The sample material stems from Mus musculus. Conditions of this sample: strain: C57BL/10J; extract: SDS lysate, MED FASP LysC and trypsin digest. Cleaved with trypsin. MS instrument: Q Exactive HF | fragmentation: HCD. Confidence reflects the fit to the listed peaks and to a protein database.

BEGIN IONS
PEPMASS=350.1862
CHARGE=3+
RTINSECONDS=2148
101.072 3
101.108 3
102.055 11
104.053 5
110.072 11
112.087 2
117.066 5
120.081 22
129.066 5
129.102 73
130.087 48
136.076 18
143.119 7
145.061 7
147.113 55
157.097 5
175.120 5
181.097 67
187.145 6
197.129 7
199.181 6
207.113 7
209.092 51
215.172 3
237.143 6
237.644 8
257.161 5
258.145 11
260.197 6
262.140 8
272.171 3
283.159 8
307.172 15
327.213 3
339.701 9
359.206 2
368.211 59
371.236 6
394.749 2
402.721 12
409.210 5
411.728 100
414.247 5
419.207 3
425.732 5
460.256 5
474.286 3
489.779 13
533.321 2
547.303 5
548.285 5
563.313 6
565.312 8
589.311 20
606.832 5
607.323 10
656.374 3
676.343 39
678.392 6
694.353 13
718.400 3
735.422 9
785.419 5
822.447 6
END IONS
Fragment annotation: {"101.108": "imm K", "102.055": "a(1)", "112.087": "imm R-NH3", "117.066": "SG-CO internal", "120.081": "imm F", "129.102": "y(1)-H2O", "130.087": "y(1)-NH3", "145.061": "SG internal", "147.113": "y(1)", "209.092": "b(2)-H2O", "258.145": "SGL internal", "262.140": "y(2)", "283.159": "y(4)++", "307.172": "y(8)+++", "327.213": "GLR internal", "339.701": "y(5)++", "368.211": "y(6)++", "402.721": "y(7)-H2O++", "409.210": "y(3)", "411.728": "y(7)++", "414.247": "SGLR internal", "419.207": "RFN[Deamidated] internal", "460.256": "y(8)++", "474.286": "GLRF internal", "547.303": "y(4)-H2O", "548.285": "y(4)-NH3", "565.312": "y(4)", "678.392": "y(5)", "735.422": "y(6)", "822.447": "y(7)"}
Potential peptides:
1) EPSGLRFN[Deamidated]K [secure]
Modifications: deamidation on N8
Calculated mass: 1047.5349 Da
Precursor mass error: +1.8 ppm
Cleavages seen: 8 of 8
Protein: Glutaminase kidney isoform, mitochondrial (Gls, D3Z7P3)
Species: Mus musculus
Measured neutral mass: 1047.537 Da